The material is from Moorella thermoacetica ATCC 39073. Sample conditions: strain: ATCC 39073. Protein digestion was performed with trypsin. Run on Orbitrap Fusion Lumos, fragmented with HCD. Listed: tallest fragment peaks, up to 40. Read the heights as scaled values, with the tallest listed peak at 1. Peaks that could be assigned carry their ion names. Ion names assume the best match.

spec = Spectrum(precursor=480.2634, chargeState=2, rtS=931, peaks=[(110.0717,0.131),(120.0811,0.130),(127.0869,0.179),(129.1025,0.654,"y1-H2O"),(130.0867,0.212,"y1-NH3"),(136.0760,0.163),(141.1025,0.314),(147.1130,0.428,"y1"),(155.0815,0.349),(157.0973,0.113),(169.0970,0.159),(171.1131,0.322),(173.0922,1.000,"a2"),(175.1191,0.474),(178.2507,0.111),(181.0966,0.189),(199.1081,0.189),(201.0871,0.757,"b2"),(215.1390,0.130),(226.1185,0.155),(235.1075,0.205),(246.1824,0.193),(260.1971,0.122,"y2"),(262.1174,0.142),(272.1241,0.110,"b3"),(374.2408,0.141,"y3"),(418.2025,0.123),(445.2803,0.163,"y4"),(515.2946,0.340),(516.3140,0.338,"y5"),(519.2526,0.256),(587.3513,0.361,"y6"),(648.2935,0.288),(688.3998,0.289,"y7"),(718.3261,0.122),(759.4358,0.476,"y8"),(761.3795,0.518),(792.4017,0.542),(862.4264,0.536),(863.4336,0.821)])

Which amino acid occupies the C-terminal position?
That is lysine (K).

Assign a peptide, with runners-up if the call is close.
AEATAAANLK (99%)